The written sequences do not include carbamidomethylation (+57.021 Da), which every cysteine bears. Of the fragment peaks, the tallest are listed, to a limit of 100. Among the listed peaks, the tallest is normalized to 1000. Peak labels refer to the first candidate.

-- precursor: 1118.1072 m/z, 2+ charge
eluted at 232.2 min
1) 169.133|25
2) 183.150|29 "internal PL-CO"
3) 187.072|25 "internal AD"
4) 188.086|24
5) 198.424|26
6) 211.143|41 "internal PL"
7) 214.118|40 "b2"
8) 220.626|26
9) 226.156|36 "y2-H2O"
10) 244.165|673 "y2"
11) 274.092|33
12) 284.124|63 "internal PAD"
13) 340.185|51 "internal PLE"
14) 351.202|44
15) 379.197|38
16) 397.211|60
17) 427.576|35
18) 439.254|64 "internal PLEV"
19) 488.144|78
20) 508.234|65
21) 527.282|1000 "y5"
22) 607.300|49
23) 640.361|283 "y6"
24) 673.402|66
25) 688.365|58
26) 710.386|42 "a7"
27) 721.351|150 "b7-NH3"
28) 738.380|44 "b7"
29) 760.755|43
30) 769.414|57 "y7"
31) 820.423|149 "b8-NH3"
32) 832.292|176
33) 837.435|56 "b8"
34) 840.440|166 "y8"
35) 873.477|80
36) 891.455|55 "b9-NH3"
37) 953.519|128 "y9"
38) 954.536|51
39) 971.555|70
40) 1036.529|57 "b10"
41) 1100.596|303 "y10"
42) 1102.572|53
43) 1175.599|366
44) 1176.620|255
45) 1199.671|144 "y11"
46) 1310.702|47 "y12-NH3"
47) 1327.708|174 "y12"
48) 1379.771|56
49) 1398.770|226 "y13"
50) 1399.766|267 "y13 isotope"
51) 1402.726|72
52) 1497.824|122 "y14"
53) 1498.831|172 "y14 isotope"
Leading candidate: VNQGPLEVAQVFLAEIPADPK [0.99]
Modifications: none; Monoisotopic mass: 2234.1947 Da; Error: +2.3 ppm; Matched intensity: 72%; Bond coverage: 12 of 20; Taxon: Homo sapiens; Observed mass: 2234.200 Da; Order not fixed by the main ion series: V1-N2, Q3-E7, P17-D19, P20-K21

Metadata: Sample source (organism): Homo sapiens. Sample conditions: material: peripheral blood mononuclear cell nuclear extract; treatment: none (nuclear proteome); extract: nuclear extract, FASP digest; method: label-free, SAX fractionation; fraction: SAX pH 3. Fragmented by HCD.